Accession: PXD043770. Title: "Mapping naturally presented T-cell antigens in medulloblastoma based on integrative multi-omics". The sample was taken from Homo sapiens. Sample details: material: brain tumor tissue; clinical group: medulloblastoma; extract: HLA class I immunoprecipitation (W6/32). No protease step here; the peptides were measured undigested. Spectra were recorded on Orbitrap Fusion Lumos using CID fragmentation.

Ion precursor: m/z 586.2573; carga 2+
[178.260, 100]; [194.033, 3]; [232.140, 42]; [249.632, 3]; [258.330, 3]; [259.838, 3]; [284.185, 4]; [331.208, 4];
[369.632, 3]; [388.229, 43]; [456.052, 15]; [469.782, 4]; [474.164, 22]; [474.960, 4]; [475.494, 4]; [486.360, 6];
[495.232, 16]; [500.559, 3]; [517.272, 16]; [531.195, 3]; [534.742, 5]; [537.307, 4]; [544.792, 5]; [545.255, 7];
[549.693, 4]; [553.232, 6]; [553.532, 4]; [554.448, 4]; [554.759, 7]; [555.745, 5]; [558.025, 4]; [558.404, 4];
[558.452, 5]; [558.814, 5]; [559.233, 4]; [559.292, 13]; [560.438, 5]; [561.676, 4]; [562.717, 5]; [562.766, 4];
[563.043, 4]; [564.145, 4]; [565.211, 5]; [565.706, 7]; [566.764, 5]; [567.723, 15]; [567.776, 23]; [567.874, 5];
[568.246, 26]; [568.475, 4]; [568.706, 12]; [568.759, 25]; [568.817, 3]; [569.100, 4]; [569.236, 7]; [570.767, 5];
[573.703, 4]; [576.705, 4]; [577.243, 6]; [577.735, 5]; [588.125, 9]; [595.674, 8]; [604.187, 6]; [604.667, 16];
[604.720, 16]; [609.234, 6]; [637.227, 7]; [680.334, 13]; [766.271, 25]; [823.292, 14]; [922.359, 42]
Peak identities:
- 232.14: y2
- 331.21: y3
- 388.23: y4
- 517.27: y5
- 680.33: y6
- 474.16: b4-H2O
- 637.23: b5-H2O
- 766.27: b6-H2O
- 823.29: b7-H2O
- 922.36: b8-H2O
Top hit: ETNM[+15.9949]YEGVGR
Estimated probability: 99%
Intensity explained: 31%
Backbone bonds with an ion: 5 of 9
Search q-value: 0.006
From protein: Prefoldin subunit 1 (PFDN1, O60925)
Location: 57-66
Protein's organism: Homo sapiens
Stretches of unproven order: E1-M4, G9-R10